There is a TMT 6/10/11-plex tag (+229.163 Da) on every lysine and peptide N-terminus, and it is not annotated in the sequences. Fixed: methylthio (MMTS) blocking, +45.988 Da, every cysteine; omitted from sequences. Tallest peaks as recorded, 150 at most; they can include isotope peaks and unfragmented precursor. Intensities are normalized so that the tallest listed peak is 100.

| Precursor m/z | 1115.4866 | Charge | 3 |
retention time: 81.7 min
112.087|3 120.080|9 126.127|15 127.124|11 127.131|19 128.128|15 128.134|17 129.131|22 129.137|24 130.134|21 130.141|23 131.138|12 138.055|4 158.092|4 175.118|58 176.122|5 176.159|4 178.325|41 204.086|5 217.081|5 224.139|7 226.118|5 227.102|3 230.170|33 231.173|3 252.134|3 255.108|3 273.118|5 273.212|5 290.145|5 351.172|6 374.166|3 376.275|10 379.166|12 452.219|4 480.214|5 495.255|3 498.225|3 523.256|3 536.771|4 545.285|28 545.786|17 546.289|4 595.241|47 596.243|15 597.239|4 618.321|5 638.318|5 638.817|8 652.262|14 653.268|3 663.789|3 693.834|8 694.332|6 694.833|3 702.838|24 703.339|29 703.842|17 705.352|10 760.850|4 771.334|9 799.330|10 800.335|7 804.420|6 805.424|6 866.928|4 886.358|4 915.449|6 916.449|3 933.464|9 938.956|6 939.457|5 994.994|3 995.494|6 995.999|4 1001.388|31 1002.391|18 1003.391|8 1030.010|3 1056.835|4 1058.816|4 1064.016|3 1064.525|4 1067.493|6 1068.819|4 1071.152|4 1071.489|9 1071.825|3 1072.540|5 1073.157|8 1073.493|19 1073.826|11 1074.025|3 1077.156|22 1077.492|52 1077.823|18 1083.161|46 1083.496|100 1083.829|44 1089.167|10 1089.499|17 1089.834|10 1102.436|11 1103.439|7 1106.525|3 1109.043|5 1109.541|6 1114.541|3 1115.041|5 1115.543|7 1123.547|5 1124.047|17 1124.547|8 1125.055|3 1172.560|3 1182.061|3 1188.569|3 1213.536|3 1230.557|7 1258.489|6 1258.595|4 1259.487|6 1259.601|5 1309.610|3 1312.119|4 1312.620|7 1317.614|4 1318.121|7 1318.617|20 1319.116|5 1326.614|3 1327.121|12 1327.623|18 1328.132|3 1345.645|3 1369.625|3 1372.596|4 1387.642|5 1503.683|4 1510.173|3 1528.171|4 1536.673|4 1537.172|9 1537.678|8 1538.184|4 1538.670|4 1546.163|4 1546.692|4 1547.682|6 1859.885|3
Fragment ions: 175.118 y1 +R, 290.145 y2 +D, 618.321 y5 +NLT, 705.352 y6 +S, 804.420 y7 +V, 933.464 y8 +E, 545.285 y9^2 +R, 638.318 y11^2 +AD, 702.838 y12^2 +E, 994.994 y18^2, 379.166 b1 +C, 480.214 b2 +T, 595.241 b3 +D, 652.262 b4 +G, 799.330 b5 +F, 886.358 b6 +S, 1001.388 b7 +D, 1102.436 b8 +T, 158.092 y1-NH3, 273.118 y2-NH3, 374.166 y3-NH3, 915.449 y8-H2O, 1072.540 y9-NH3, 536.771 y9-NH3^2, 1258.595 y11-NH3, 1387.642 y12-NH3, 693.834 y12-H2O^2, 1123.547 y21-H3PO4^2, 1326.614 y25-H3PO4^2, 1258.489 b10-H3PO4, 1536.673 b27-H3PO4^2, 351.172 a1, 452.219 a2, 771.334 a5, 112.087 imm. R-NH3, 120.080 imm. F, 230.170 cleaved tag, 126.127 reporter, 127.124 reporter, 127.131 reporter, 128.128 reporter, 128.134 reporter, 129.131 reporter, 129.137 reporter, 130.134 reporter, 130.141 reporter, 131.138 reporter, 176.122 y1 13C, 231.173 cleaved tag 13C, 545.786 y9^2 13C, 546.289 y9^2 13C2, 596.243 b3 13C, 653.268 b4 13C, 694.332 y12-H2O^2 13C, 694.833 y12-H2O^2 13C2, 703.339 y12^2 13C, 703.842 y12^2 13C2, 800.335 b5 13C, 805.424 y7 13C, 916.449 y8-H2O 13C, 995.494 y18^2 13C, 995.999 y18^2 13C2, 1002.391 b7 13C, 1003.391 b7 13C2, 1103.439 b8 13C, 1259.487 b10-H3PO4 13C, 1259.601 y11-NH3 13C, 1537.172 b27-H3PO4^2 13C, 1537.678 b27-H3PO4^2 13C2, 1538.184 b27-H3PO4^2 13C3
Proposed peptides:
  CTDGFSDTSS(ph)IGSVLDEADREVSNLTDR, possible
  CTDGFSDTS(ph)SIGSVLDEADREVSNLTDR, possible
Source protein: Cardiac-enriched FHL2-interacting protein (CEFIP, D3Z1D3)
Taxon: Mus musculus
Neutral mass: 3343.438 Da

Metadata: The sample derives from Mus musculus. The sample was digested using trypsin. The instrument used was Orbitrap Fusion Lumos.